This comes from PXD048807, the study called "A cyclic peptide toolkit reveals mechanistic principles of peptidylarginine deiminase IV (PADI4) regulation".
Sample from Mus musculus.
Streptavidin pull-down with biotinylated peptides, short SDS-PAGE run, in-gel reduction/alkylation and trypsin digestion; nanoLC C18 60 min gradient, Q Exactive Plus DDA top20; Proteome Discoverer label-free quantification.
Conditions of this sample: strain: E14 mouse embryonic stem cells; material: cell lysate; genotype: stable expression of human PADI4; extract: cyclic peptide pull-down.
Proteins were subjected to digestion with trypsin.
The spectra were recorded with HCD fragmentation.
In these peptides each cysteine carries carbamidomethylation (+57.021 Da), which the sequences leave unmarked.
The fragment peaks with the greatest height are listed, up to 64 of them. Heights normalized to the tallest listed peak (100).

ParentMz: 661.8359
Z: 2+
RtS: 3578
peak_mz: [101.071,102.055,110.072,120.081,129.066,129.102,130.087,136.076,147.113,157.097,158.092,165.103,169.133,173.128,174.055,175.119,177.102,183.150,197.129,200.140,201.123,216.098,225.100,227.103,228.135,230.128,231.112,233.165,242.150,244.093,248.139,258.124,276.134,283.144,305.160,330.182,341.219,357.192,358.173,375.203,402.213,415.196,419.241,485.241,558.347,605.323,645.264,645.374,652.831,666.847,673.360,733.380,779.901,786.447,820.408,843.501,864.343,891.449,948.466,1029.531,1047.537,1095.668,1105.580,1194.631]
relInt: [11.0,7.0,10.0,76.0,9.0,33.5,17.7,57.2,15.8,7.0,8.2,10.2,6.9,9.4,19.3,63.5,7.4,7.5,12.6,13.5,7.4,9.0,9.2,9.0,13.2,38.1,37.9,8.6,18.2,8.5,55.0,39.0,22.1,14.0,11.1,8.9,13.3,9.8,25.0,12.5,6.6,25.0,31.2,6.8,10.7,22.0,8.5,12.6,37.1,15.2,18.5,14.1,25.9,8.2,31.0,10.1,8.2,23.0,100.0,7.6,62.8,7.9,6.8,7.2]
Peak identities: 948.466 y8 | 120.081 imm F | 175.119 y1 | 1047.537 y9 | 248.139 a2 | 258.124 b2-H2O | 652.831 precursor-H2O++ | 129.102 internal VG-CO | 419.241 y3 | 820.408 y6 | 415.196 b4-NH3 | 358.173 b3-NH3 | 891.449 y7 | 276.134 b2 | 605.323 y4 | 733.380 y5 | 228.135 internal VGA | 375.203 b3 | 305.160 y2-NH3 | 101.071 a1 | 357.192 b3-H2O | 216.098 internal SQ | 129.066 internal GA | 158.092 y1-NH3 | 1029.531 y9-H2O | 157.097 internal VG | 402.213 y3-NH3
Likeliest peptide: QFVGASQWPFR (confidence 99%)
Monoisotopic mass: 1321.6568 Da
Bonds covered: 8 of 10
Neutral mass: 1321.657 Da
Residues the ladder does not order: Q1-F2, P9-F10